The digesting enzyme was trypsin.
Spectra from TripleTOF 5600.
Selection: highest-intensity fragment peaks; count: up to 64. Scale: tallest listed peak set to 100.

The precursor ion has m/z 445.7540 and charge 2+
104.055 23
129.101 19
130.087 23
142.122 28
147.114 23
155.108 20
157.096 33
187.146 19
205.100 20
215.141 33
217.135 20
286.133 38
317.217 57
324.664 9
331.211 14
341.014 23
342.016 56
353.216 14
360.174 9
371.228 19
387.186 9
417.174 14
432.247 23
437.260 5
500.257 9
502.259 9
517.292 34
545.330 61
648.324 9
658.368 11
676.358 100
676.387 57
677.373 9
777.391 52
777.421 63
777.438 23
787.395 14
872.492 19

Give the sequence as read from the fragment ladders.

Given a precursor m/z of 445.7540 and a charge of 2+, the neutral mass equals 889.493 Da.

y ladder, read from the C-terminal end, beginning with water plus a proton (19.018):
y1 147.114: +128.096 = K
y3 317.217: +170.103 = a gap that could be A + V, or G + L/I
y4 432.247: +115.030 = D
y5 545.330: +113.083 = L/I
y6 676.358: +131.028 = M
y7 777.421: +101.063 = T
From the end of the y ladder to the whole peptide (MH+): 113.08 = L/I

Putting the steps together: LTMLD{170.103}K. This is not a full sequence. L is written for L/I.

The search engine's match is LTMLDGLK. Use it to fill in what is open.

GL weighs 170.106, for the gap of 170.103.
The whole peptide comes to 889.494 Da, against 889.493 measured.

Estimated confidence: 99%
Marked peaks:
* 147.11 = y1
* 317.22 = y3
* 432.25 = y4
* 545.33 = y5
* 676.36 = y6
* 777.42 = y7
* 215.14 = b2
* 129.10 = y1-H2O
* 130.09 = y1-NH3
* 658.37 = y6-H2O
* 187.15 = a2
* 104.06 = Imm-M